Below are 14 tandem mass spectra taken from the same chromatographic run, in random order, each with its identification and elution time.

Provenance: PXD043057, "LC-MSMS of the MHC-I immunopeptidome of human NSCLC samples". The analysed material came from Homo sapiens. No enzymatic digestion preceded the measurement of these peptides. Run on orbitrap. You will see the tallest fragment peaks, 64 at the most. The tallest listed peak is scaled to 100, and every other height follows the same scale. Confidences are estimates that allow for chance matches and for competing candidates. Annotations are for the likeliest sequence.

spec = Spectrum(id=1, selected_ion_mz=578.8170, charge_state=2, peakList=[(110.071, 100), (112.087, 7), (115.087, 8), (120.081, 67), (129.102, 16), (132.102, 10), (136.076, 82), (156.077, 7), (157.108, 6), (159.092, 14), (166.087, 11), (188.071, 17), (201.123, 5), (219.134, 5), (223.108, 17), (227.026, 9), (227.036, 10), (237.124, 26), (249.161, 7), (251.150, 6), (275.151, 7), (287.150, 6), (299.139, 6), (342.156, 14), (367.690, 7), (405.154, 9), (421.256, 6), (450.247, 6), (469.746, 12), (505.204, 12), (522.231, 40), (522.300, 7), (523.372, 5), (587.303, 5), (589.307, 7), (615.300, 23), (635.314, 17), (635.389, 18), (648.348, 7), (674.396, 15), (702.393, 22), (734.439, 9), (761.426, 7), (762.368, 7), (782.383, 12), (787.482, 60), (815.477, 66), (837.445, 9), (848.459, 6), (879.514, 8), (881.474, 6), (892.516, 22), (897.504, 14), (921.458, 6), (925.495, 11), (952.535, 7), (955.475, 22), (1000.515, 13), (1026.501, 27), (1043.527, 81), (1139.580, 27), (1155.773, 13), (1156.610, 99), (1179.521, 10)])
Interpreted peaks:
y2: 342.156
y7: 892.516
b5: 589.307
b6: 702.393
b7: 815.477
b8: 952.535
a2: 237.124
a6: 674.396
a7: 787.482
H immonium: 110.071
R-NH3 immonium: 112.087
Y immonium: 136.076
W immonium: 159.092
Likeliest peptide: TYPRALLHW
Probability: 0.99
tR = 60.3 min

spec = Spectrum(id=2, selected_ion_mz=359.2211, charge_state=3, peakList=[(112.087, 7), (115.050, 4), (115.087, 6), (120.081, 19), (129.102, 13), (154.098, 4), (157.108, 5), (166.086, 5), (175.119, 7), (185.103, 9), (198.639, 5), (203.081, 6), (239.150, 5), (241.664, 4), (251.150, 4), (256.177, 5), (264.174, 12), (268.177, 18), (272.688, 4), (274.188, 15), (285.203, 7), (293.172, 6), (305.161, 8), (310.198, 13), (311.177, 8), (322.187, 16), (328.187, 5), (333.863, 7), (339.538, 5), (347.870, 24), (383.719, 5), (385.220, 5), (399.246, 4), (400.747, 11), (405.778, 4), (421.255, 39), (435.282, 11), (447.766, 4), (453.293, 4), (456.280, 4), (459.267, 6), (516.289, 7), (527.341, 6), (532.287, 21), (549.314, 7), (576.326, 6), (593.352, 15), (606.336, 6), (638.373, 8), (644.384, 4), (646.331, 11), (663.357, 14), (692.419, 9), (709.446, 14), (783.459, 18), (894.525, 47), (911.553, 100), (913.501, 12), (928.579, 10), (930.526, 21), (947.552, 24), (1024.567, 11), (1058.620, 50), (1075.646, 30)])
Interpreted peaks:
y1: 166.086
y2: 322.187
y3: 421.255
y4: 549.314
y5: 606.336
y6: 663.357
y8: 947.552
b2: 285.203
b5: 527.341
b5++: 264.174
y2-NH3: 305.161
y4-NH3: 532.287
y6-NH3: 646.331
y8-NH3: 930.526
b2-NH3: 268.177
b3-NH3++: 198.639
b4-NH3: 453.293
b6-NH3: 638.373
prec: 1075.646
int(RKGG): 399.246
R-NH3 immonium: 112.087
F immonium: 120.081
Likeliest peptide: KRKGGQVRF
Probability: 0.99
tR = 18.4 min

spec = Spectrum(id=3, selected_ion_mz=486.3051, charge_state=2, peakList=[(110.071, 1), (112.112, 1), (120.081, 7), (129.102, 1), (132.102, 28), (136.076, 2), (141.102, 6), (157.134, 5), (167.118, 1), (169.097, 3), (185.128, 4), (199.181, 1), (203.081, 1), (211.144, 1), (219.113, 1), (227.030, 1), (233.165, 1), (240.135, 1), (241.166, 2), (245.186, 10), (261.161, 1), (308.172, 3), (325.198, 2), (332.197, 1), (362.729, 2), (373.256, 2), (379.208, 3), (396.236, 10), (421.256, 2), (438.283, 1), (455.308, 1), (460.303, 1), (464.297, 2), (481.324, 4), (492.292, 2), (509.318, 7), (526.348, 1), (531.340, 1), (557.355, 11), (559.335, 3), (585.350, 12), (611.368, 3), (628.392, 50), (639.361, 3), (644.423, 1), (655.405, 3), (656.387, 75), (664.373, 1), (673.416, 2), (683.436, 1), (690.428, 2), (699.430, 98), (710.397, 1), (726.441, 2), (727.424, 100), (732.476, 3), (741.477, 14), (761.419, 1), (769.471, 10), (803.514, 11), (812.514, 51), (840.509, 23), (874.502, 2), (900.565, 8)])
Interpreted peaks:
y1: 132.102
y2: 245.186
y6: 732.476
y7: 803.514
y8: 900.565
b2: 169.097
b3: 240.135
b4: 396.236
b5: 509.318
b6: 656.387
b7: 727.424
b8: 840.509
b4-NH3: 379.208
b5-NH3: 492.292
b6-NH3: 639.361
b7-NH3: 710.397
a2: 141.102
a5: 481.324
a6: 628.392
a7: 699.430
a8: 812.514
int(AL-CO): 157.134
int(AL): 185.128
int(FA): 219.113
int(LF-CO): 233.165
int(LF): 261.161
int(PAR): 325.198
int(LFA): 332.197
int(PARL): 438.283
int(PARLF): 585.350
F immonium: 120.081
Likeliest peptide: APARLFALL
Probability: 0.99
tR = 79.5 min

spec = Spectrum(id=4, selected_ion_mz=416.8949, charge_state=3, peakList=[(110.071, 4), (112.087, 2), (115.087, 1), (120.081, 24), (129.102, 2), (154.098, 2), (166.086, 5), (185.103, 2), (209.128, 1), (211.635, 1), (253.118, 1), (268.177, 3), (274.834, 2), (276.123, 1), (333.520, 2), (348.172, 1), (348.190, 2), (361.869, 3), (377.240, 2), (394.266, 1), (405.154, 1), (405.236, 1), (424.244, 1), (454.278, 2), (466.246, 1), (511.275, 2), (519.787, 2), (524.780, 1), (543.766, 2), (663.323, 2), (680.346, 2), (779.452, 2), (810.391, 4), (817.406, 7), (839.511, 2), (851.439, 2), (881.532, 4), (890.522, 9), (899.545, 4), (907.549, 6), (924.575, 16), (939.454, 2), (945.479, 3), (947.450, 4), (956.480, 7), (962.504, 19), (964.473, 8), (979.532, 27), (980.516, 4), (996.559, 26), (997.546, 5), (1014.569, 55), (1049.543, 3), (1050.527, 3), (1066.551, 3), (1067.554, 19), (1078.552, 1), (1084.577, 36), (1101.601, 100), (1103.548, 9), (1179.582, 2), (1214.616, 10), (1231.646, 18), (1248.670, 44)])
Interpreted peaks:
y1: 166.086
y2: 253.118
y5: 680.346
y7: 964.473
b3++: 211.635
b6: 881.532
b7: 996.559
y5-NH3: 663.323
y6-NH3: 810.391
y7-NH3: 947.450
y8-NH3: 1103.548
b2-NH3: 268.177
b3-NH3: 405.236
b7-NH3: 979.532
a3: 394.266
prec: 1248.670
H immonium: 110.071
R-NH3 immonium: 112.087
F immonium: 120.081
Likeliest peptide: KRHFRRDSF
Probability: 0.99
tR = 16.8 min

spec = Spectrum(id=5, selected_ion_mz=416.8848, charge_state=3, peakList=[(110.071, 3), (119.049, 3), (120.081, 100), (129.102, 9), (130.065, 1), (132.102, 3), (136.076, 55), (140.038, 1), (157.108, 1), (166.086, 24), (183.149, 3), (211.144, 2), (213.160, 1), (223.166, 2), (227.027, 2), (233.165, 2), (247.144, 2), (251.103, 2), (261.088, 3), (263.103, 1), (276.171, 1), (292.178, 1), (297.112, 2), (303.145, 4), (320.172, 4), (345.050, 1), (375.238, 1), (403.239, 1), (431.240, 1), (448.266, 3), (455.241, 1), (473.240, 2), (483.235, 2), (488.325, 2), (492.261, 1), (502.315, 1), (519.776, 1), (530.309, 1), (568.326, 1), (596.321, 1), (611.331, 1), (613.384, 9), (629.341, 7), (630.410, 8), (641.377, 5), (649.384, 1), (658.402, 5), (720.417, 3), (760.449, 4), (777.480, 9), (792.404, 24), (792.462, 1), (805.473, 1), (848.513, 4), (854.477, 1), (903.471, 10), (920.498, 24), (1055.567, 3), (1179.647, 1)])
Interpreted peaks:
y1: 166.086
b3: 448.266
b5: 658.402
b6: 805.473
b6++: 403.239
b7: 920.498
b3-NH3: 431.240
b5-NH3: 641.377
b7-NH3: 903.471
a5: 630.410
a6: 777.480
int(PL-CO): 183.149
int(PL): 211.144
int(FD): 263.103
int(YR-CO): 292.178
int(YR): 320.172
int(PLFD): 473.240
int(YRPL): 530.309
F immonium: 120.081
Y immonium: 136.076
Likeliest peptide: KYRPLFDYF
Probability: 0.99
tR = 74.0 min

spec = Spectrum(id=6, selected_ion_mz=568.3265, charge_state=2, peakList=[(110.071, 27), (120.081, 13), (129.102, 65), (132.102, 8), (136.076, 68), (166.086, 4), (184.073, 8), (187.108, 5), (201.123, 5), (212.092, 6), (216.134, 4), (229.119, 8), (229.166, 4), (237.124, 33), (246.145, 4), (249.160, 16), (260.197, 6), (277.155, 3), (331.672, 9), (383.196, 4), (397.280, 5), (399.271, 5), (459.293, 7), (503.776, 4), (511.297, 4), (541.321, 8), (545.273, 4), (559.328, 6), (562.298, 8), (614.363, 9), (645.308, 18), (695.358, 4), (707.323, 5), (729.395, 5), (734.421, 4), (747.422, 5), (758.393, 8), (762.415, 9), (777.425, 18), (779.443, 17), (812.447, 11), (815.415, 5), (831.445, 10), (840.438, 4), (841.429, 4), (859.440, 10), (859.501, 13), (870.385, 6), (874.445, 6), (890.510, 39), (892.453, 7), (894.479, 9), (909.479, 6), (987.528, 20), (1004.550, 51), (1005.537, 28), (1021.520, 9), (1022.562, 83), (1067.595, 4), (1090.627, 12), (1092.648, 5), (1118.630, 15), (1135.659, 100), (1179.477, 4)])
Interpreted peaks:
y1: 132.102
y2: 246.145
y7: 859.501
y8: 1022.562
b2: 277.155
b4: 562.298
b6: 762.415
b7: 890.510
b8: 1004.550
y2-NH3: 229.119
y8-NH3: 1005.537
b4-NH3: 545.273
b8-NH3: 987.528
a2: 249.160
a6: 734.421
prec-H2O++: 559.328
int(IS): 201.123
int(SK): 216.134
Y immonium: 136.076
Likeliest peptide: IYERISKNI
Probability: 0.99
tR = 33.5 min

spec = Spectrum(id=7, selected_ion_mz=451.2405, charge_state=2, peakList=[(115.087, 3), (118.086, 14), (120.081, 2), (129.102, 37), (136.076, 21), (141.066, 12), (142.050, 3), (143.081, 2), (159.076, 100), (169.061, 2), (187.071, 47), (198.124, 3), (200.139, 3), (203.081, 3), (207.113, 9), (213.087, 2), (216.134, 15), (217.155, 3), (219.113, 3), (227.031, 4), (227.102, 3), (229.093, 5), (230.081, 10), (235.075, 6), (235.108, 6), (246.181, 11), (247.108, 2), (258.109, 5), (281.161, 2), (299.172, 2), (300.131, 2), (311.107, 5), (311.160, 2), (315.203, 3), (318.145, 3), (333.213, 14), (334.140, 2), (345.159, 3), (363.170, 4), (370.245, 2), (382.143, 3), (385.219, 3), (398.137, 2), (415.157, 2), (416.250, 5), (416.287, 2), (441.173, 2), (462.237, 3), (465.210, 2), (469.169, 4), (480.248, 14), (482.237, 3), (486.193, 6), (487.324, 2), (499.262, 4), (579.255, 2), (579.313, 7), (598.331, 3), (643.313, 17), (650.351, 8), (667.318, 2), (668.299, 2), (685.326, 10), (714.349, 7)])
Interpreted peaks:
y1: 118.086
y2: 217.155
y4: 416.287
y5: 487.324
b2: 187.071
b4: 415.157
b5: 486.193
b7: 685.326
b2-H2O: 169.061
b5-NH3: 469.169
b7-H2O: 667.318
b7-NH3: 668.299
a2: 159.076
int(AK): 200.139
int(NN): 229.093
int(ANN): 300.131
int(AKAV): 370.245
int(NAKA): 385.219
Likeliest peptide: DANNAKAVV
Probability: 0.99
tR = 20.3 min

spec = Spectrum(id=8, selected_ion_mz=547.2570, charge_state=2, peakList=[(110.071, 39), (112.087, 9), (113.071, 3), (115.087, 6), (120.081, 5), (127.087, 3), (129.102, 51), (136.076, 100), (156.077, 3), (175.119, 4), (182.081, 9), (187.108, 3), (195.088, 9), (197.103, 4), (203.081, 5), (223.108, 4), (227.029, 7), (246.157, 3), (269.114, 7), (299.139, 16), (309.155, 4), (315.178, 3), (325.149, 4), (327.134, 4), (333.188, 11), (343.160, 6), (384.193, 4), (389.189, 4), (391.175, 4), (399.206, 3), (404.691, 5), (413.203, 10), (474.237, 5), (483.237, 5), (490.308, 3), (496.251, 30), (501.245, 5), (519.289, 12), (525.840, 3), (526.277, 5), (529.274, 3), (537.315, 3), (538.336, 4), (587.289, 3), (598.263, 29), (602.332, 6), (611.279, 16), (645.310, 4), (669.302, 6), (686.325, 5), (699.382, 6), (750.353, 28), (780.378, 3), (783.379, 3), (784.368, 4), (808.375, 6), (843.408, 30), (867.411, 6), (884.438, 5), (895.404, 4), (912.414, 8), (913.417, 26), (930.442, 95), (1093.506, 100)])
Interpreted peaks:
y1: 182.081
y2: 269.114
y4: 496.251
y5: 611.279
y6++: 384.193
y7: 930.442
b2: 327.134
b3: 483.237
b4: 598.263
b5: 669.302
b6++: 413.203
y6-NH3: 750.353
y7-NH3: 913.417
b6-NH3: 808.375
b6-NH3++: 404.691
b7-NH3: 895.404
a2: 299.139
prec: 1093.506
int(ARS): 315.178
R-NH3 immonium: 112.087
Y immonium: 136.076
Likeliest peptide: YYRDARSY
Probability: 0.99
tR = 19.2 min

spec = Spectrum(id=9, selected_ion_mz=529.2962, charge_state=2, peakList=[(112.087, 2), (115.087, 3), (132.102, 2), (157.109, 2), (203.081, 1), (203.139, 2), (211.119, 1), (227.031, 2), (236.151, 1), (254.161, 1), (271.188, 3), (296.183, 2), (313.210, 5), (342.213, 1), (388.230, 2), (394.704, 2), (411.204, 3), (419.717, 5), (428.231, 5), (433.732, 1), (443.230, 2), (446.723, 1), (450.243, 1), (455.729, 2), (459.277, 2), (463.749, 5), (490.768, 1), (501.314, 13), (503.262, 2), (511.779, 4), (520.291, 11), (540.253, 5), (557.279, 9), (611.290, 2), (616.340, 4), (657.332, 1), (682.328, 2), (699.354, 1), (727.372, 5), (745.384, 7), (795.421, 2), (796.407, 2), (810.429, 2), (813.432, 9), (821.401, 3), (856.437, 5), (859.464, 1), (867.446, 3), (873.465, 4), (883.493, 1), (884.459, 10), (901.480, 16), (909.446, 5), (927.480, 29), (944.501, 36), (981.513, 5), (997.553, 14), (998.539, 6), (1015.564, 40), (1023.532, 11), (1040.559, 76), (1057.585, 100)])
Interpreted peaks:
y1: 132.102
y2: 203.139
y5: 501.314
y6: 616.340
y7: 745.384
y8: 901.480
b2: 313.210
b4: 557.279
b6: 699.354
b7++: 428.231
b8++: 463.749
y3-NH3: 342.213
y7-H2O: 727.372
y8-NH3: 884.459
b2-NH3: 296.183
b4-NH3: 540.253
b5-NH3: 611.290
b6-NH3: 682.328
b7-NH3++: 419.717
prec-H2O++: 520.291
prec: 1057.585
R-NH3 immonium: 112.087
Likeliest peptide: RREDAARAI
Probability: 0.99
tR = 16.7 min

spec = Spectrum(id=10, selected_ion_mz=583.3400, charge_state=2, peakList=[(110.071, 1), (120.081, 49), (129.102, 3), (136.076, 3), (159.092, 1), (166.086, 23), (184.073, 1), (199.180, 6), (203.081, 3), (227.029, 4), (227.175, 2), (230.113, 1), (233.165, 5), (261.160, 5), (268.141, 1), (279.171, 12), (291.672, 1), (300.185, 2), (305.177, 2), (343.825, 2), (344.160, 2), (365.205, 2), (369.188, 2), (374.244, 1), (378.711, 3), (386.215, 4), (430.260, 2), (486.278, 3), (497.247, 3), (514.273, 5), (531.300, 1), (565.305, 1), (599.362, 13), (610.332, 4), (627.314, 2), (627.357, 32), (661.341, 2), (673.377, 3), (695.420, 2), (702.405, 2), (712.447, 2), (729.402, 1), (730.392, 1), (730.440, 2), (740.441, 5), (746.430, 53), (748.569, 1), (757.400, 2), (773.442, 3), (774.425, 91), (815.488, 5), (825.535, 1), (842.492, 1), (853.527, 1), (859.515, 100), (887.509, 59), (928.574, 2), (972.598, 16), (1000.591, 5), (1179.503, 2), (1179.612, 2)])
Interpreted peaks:
y1: 166.086
y2: 279.171
b2: 230.113
b3: 386.215
b5: 514.273
b6: 627.357
b7: 774.425
b8: 887.509
b9: 1000.591
y2-H2O: 261.160
y3-H2O: 374.244
b3-NH3: 369.188
b5-NH3: 497.247
b6-NH3: 610.332
b6-H2O++: 305.177
b7-NH3: 757.400
b7-H2O++: 378.711
a5: 486.278
a6: 599.362
a7: 746.430
a8: 859.515
a9: 972.598
int(LL-CO): 199.180
int(LL): 227.175
F immonium: 120.081
Likeliest peptide: TQRGALFLLF
Probability: 0.99
tR = 90.6 min

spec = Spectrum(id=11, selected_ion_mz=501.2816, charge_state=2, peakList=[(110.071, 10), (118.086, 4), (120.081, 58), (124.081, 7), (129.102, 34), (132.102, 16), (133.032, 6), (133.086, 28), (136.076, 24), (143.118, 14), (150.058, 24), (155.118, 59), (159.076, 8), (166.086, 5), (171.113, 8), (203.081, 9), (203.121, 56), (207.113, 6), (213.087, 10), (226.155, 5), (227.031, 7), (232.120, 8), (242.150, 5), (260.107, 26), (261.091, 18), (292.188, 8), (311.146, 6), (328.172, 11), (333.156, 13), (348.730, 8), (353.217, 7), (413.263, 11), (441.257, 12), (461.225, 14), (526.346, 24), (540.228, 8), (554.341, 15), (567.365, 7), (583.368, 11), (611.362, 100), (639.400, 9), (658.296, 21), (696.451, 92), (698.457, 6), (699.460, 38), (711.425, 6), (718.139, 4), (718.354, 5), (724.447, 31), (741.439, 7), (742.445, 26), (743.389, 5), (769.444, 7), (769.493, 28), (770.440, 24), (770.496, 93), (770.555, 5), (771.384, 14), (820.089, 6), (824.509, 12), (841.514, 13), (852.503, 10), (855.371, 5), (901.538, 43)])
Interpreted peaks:
y1: 150.058
b3: 328.172
b4: 441.257
b5: 554.341
b6: 611.362
b7: 724.447
b8: 852.503
y2-H2O: 260.107
y2-NH3: 261.091
b3-NH3: 311.146
a4: 413.263
a5: 526.346
a6: 583.368
a7: 696.451
a8: 824.509
Likeliest peptide: GRNIIGLQM
Probability: 0.99
tR = 57.8 min

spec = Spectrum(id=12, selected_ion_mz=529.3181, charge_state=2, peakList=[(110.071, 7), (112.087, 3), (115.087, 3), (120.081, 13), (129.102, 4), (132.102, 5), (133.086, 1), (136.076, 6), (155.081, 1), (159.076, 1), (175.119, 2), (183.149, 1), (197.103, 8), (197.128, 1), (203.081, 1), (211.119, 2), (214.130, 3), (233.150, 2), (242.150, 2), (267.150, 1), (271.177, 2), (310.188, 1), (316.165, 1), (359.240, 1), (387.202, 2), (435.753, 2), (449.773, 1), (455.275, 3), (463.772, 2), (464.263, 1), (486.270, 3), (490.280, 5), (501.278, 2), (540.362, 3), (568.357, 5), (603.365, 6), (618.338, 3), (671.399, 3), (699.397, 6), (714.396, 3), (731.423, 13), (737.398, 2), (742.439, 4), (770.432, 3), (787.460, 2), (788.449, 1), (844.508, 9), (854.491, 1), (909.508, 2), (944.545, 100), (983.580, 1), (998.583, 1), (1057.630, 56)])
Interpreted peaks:
y1: 132.102
y3: 359.240
y4: 490.280
y5: 603.365
y6: 731.423
y7: 844.508
b2: 214.130
b4: 455.275
b5: 568.357
b6: 699.397
b7: 770.432
b8++: 463.772
y2-NH3: 271.177
y6-NH3: 714.396
y8-NH3: 983.580
b2-NH3: 197.103
b3-NH3: 310.188
b8-NH3: 909.508
a5: 540.362
a6: 671.399
a7: 742.439
prec: 1057.630
R-NH3 immonium: 112.087
Likeliest peptide: GRLQLMARL
Probability: 0.99
tR = 54.5 min

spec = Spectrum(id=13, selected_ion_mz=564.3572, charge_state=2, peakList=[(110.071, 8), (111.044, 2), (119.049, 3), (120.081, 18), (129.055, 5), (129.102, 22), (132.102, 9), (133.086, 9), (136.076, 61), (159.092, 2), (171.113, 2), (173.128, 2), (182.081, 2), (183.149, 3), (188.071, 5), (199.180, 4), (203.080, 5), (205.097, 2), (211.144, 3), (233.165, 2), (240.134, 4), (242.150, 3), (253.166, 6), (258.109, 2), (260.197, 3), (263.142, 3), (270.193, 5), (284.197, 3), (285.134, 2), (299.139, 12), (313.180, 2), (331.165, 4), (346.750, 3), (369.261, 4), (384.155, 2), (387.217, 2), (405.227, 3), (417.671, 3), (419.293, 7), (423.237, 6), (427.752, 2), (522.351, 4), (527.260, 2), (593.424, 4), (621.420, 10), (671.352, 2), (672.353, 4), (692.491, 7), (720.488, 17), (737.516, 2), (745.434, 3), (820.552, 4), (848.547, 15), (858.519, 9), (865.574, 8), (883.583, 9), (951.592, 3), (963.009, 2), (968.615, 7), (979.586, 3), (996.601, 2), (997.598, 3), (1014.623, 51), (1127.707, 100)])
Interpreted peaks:
y1: 132.102
y2: 263.142
y6: 745.434
y7: 858.519
y8: 1014.623
b2: 270.193
b6: 737.516
b6++: 369.261
b7: 865.574
b8: 996.601
y8-NH3: 997.598
b2-NH3: 253.166
b4-NH3: 522.351
b5-NH3: 621.420
b6-NH3: 720.488
b7-NH3: 848.547
b8-NH3: 979.586
a8: 968.615
prec: 1127.707
Likeliest peptide: IRIRVVQML
Probability: 0.99
tR = 58.9 min

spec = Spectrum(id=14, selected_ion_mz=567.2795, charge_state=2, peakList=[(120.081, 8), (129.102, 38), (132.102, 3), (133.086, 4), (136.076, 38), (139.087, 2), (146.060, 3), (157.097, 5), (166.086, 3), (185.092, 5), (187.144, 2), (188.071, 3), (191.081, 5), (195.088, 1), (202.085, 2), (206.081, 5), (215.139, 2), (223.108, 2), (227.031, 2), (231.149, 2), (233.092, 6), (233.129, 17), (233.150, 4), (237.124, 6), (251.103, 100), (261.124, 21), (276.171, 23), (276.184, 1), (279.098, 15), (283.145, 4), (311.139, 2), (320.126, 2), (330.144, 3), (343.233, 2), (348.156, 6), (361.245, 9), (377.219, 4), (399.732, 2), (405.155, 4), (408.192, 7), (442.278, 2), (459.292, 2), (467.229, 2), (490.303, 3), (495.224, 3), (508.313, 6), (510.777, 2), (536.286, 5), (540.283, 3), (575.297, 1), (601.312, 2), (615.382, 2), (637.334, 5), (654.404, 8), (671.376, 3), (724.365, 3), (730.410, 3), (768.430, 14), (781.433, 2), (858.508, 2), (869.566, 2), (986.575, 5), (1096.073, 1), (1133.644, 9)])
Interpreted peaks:
y1: 132.102
y2: 233.150
y3: 361.245
y4: 508.313
y5: 671.376
y6: 768.430
b2: 279.098
y2-H2O: 215.139
y3-H2O: 343.233
y4-H2O: 490.303
a2: 251.103
int(SP-CO): 157.097
int(SP): 185.092
int(PY-CO): 233.129
int(PY): 261.124
int(FK): 276.171
int(YF-CO): 283.145
int(YF): 311.139
int(YSP-H2O): 330.144
int(YSP): 348.156
int(FKT): 377.219
int(PYF): 408.192
int(SPYF): 495.224
int(PYFK): 536.286
int(YFKT): 540.283
int(PYFKT): 637.334
F immonium: 120.081
Y immonium: 136.076
Likeliest peptide: DYSPYFKTI
Probability: 0.99
tR = 55.7 min